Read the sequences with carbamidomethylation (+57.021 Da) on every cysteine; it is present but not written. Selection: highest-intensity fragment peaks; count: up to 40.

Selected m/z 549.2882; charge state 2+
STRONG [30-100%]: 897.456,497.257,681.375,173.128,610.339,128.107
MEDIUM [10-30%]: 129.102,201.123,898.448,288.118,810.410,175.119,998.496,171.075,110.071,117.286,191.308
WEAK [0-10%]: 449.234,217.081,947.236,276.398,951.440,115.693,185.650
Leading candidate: VTSEALGHAGR [99%]
Molecular formula: C45H76N16O16
Calculated mass: 1096.5625 Da
Matched intensity: 76%
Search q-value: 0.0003
Order not shown by the fragments: G7-G10
Matched peaks:
110.07	imm(H)
173.13	a2
175.12	y1
201.12	b2
217.08	SE internal
288.12	SEA internal
449.23	y9 2+
497.26	y5
610.34	y6
681.38	y7
810.41	y8
897.46	y9
998.50	y10

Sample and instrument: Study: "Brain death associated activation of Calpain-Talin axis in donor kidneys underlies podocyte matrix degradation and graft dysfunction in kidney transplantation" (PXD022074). The sample is from Homo sapiens. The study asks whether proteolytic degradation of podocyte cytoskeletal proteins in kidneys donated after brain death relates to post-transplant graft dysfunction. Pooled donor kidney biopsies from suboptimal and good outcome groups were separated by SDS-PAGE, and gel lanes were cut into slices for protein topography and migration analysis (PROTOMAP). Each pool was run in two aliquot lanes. Conditions of this sample: run type: fraction series; material: kidney cortex biopsy, pooled; fraction: gel slice 14. Enzymatic digestion was performed using trypsin. Which instrument? Q Exactive HF.